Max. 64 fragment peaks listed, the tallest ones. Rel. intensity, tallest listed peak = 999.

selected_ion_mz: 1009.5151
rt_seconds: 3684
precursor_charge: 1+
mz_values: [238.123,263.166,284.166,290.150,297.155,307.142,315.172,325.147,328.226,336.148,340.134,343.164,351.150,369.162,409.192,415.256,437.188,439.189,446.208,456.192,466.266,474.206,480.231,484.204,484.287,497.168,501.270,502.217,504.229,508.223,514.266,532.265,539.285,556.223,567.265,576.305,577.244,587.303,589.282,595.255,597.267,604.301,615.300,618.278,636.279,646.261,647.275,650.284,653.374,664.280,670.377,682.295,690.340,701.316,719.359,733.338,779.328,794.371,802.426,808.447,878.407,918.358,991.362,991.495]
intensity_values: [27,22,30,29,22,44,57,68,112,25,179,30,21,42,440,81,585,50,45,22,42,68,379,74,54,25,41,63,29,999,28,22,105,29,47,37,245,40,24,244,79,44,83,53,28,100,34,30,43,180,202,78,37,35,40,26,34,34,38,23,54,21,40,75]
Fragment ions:
mz,ion
328.226,y_3 +PVI
415.256,y_4 +S
670.377,y_7 +PAS
340.134,b_3 +[-17.0265]-QPM
437.188,b_4 +P
508.223,b_5 +A
595.255,b_6 +S
682.295,b_7 +S
779.328,b_8 +P
878.407,b_9 +V
577.244,b_6-H2O
664.280,b_7-H2O
409.192,a_4
480.231,a_5
567.265,a_6
991.495,p-H2O
284.166,SPV internal
343.164,PASS internal
539.285,PASSPV internal
Likeliest peptide: [-17.0265]-QPMPASSPVI
Certainty: near certain
Could also be: nothing close
Modifications: cyclisation to pyroglutamate on the N-terminus | Chemical formula: C45H72N10O14S | Theoretical neutral mass: 1008.4950 Da | Error: +12.7 ppm | Matched intensity: 69% | Bonds covered: 7 of 9 | Protein: Poly(rC)-binding protein 1 (PCBP1, Q15365) | Protein positions: 184-193 | Order not fixed by the main ion series: Q1-M3

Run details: This sample is of Homo sapiens origin. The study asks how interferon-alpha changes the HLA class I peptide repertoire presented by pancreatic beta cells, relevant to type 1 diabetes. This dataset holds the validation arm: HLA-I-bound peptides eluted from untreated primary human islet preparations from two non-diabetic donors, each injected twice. Islets lysed by bead beating in IGEPAL buffer; HLA-I complexes immunoprecipitated with W6/32 beads, peptides acid-eluted, 5 kDa filtered, C18 cleaned; nanoElute Aurora C18 60 min gradient on timsTOF SCP, DDA-PASEF. Sample conditions: material: pancreatic islets; clinical group: non-diabetic donor; treatment: none (untreated); extract: HLA class I-bound peptides (W6/32 immunoprecipitation). These peptides were analyzed without prior protease digestion. For these measurements the instrument was timsTOF SCP.